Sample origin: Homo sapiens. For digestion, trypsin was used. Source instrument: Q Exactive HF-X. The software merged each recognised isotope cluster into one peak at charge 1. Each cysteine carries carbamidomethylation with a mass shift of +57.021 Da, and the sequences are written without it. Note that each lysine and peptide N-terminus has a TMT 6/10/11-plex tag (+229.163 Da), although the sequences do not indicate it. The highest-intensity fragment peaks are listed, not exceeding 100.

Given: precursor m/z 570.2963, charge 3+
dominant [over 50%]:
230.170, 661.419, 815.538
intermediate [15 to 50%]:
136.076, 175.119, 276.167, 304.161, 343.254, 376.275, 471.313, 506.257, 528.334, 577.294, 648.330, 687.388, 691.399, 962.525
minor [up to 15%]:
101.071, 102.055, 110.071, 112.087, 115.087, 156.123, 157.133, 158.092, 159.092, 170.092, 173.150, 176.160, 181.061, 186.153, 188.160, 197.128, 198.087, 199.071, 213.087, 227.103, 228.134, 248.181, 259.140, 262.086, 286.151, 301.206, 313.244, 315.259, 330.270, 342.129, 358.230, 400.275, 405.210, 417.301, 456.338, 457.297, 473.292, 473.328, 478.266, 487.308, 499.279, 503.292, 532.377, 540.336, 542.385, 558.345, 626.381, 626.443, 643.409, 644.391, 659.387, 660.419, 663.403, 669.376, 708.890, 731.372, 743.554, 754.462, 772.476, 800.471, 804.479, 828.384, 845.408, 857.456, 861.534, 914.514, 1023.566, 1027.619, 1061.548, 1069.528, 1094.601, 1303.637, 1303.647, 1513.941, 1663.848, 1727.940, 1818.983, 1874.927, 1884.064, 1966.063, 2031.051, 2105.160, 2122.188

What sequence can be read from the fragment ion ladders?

The uncharged mass of the precursor at m/z 570.2963 (3+) is 1707.867 Da.

y ladder, read from the C-terminal end, beginning with water plus a proton (19.018):
y1 175.119: +156.101 = R
y2 276.167: +101.048 = T
y3 405.210: +129.043 = E
y4 506.257: +101.047 = T
y5 577.294: +71.037 = A
y6 648.330: +71.036 = A
MH+ - last y ion: 1060.54 = a gap of unknown composition

Start at 1.007 (a proton) and follow the b series from the N-terminus:
b1 343.254: +342.247 = L/I with the terminal +229.16
b2 471.313: +128.059 = Q
b3 558.345: +87.032 = S
b4 687.388: +129.043 = E
b5 800.471: +113.083 = L/I
b6 914.514: +114.043 = N
b7 1061.548: +147.034 = M(+15.99)

LQSEINM(+15.99)AATETR matches; calculated mass 1707.866 Da. The ladders do not distinguish L from I.

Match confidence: 0.99
Marked peaks:
immonium Q 101.07
immonium E 102.06
immonium R-NH3 112.09
y1-NH3 158.09
y1 175.12
cleaved tag 230.17
y2-NH3 259.14
y2 276.17
a1 315.26
b1 343.25
y3 405.21
b2 471.31
y4 506.26
b3-H2O 540.34
b3 558.35
y5 577.29
y6 648.33
b4-H2O 669.38
b4 687.39
y7-CH4SO 731.37
a5 772.48
b5 800.47
y8-CH4SO 845.41
b6 914.51
b7 1061.55